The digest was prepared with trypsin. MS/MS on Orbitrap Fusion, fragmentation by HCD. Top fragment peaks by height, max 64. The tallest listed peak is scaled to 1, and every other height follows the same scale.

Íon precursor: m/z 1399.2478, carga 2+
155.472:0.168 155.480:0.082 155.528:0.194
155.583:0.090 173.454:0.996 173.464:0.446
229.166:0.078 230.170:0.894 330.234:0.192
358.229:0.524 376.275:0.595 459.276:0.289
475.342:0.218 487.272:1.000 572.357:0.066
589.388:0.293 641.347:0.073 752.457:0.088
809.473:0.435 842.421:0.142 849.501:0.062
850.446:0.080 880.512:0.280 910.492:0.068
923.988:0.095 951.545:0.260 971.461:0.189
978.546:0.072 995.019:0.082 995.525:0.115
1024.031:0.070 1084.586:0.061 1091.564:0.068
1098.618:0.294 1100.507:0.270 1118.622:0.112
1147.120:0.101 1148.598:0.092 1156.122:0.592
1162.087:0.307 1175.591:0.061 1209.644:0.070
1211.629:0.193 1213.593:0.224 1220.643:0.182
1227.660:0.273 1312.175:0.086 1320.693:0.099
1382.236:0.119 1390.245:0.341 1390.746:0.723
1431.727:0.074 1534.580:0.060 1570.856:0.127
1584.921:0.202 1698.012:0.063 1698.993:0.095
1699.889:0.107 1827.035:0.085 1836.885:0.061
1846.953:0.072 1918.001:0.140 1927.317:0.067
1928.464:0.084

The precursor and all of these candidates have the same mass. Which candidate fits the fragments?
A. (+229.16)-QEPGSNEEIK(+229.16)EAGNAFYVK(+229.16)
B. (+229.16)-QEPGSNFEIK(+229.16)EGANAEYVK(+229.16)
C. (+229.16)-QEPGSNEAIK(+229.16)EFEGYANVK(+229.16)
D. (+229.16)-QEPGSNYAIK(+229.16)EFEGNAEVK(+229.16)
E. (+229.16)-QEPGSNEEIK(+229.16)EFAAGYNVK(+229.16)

The peptide is (+229.16)-QEPGSNEEIK(+229.16)EFAAGYNVK(+229.16) (E).

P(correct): 99%
Ion assignments: {"b(2)": 487.272, "cleaved tag": 230.170, "p-NH3^2": 1390.746, "y(1)": 376.275, "y(17)^2": 1156.122, "b(1)": 358.229, "y(5)": 809.473, "p-H2O^2": 1390.245, "b(17)^2": 1162.087, "y(8)": 1098.618, "y(3)": 589.388, "a(2)": 459.276, "y(6)": 880.512, "y(9)": 1227.660, "b(8)": 1100.507, "y(7)": 951.545, "b(9)": 1213.593, "y(2)": 475.342, "y(10)": 1584.921, "b(18)^2": 1211.629, "a(1)": 330.234, "b(7)": 971.461, "y(18)^2": 1220.643, "b(6)": 842.421, "b(13)": 1918.001, "b(10)": 1570.856, "b(14)^2 13C": 995.525, "b(11)": 1699.889, "y(17)-H2O^2": 1147.120, "b(12)^2": 923.988, "y(4)": 752.457, "y(12)": 1827.035, "b(14)^2": 995.019, "b(11)^2": 850.446, "b(4)": 641.347, "y(13)^2": 978.546, "b(12)": 1846.953, "y(9)-H2O": 1209.644, "y(3)-NH3": 572.357, "y(11)": 1698.012, "y(11)^2": 849.501}